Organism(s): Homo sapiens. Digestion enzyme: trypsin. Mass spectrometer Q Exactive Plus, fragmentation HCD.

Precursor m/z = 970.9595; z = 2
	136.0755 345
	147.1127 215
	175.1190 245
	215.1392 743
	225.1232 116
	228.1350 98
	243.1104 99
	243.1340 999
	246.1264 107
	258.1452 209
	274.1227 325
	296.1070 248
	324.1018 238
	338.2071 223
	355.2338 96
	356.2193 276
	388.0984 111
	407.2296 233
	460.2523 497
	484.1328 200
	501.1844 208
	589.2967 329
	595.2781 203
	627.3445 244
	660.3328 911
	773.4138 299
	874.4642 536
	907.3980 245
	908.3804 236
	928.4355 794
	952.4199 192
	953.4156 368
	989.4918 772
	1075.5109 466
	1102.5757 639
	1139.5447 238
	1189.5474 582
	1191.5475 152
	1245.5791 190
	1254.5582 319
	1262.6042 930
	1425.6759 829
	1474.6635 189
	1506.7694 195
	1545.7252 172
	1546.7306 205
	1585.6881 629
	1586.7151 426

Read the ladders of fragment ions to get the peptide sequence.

Precursor neutral mass is 1939.904 Da (m/z 970.9595, charge state 2+).

y fragments, read from the C-terminus, starting with one water and one proton (19.018):
y1 147.1127: +128.0949 = K
y? 460.2523: +313.1396 = a gap of unknown composition
y? 589.2967: +129.0444 = E
y? 660.3328: +71.0361 = A
y? 773.4138: +113.0810 = L/I
y? 874.4642: +101.0504 = T
y? 989.4918: +115.0276 = D
y? 1102.5757: +113.0839 = L/I
y? 1262.6042: +160.0285 = C(+57.02)
y? 1425.6759: +163.0717 = Y
y? 1585.6881: +160.0122 = C(+57.02)
The last y ion falls 355.22 short of MH+, which corresponds to a gap of unknown composition

Stepping through the b ions from the N-terminus, beginning from a proton (1.007):
b2 243.1340: +242.1267 = a gap (could be E + L/I, or K + N, in either order)
b3 356.2193: +113.0853 = L/I
b? 952.4199: +596.2006 = a gap of unknown composition

Reading, N- to C-terminus: [242.1267 Da]LC(cam)YC(cam)LDTLAE[313.1396 Da]K (unresolved stretches are given as masses). Any L could be I.

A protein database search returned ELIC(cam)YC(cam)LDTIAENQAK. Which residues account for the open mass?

242.1267 Da is EL, whose residues add up to 242.127.
313.1396 Da is NQA, whose residues add up to 313.139.
Total: 1939.902 Da calculated, 1939.904 Da from the precursor.

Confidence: 0.99
Assigned peaks:
mz,ion
136.0755,Imm-Y
147.1127,y1
215.1392,a2
225.1232,b2-H2O
243.1104,internal-NQ
243.1340,b2
246.1264,internal-IC(cam)-CO
274.1227,internal-IC(cam)
296.1070,internal-C(cam)Y-CO
324.1018,internal-C(cam)Y
338.2071,b3-H2O
356.2193,b3
460.2523,y4
484.1328,internal-C(cam)YC(cam)
589.2967,y5
660.3328,y6
773.4138,y7
874.4642,y8
952.4199,b7
989.4918,y9
1102.5757,y10
1245.5791,y11-NH3
1262.6042,y11
1425.6759,y12
1585.6881,y13